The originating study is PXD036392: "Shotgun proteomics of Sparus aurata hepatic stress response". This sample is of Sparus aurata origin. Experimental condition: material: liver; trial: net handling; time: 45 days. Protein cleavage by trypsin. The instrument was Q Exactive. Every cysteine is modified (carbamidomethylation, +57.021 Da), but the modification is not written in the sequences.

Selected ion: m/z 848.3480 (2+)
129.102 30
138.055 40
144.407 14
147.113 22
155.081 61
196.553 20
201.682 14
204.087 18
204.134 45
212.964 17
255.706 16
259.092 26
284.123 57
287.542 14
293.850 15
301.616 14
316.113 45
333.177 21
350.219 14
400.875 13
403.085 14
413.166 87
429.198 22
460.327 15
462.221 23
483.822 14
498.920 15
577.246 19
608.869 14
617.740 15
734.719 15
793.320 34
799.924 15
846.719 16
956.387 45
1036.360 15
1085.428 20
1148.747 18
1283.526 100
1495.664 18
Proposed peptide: PGEEPTEYTDDEEGK [near certain, 99%]
Mods: none; Precursor error: +1.1 ppm; Matched intensity: 60%; Protein match: Membrane-associated progesterone receptor component 1 (PGRMC1, A0A671UIM2); Residues: 162-176; Organism: Sparus aurata; Stretches of unproven order: P1-G2, P5-T6, T9-D10
Interpreted peaks:
* 129.102 = y1-H2O
* 147.113 = y1
* 155.081 = b2
* 204.134 = y2
* 259.092 = int(EE)
* 284.123 = b3
* 316.113 = int(GEE)
* 333.177 = y3
* 413.166 = b4
* 462.221 = y4
* 577.246 = y5
* 793.320 = y7
* 956.387 = y8
* 1085.428 = y9
* 1283.526 = y11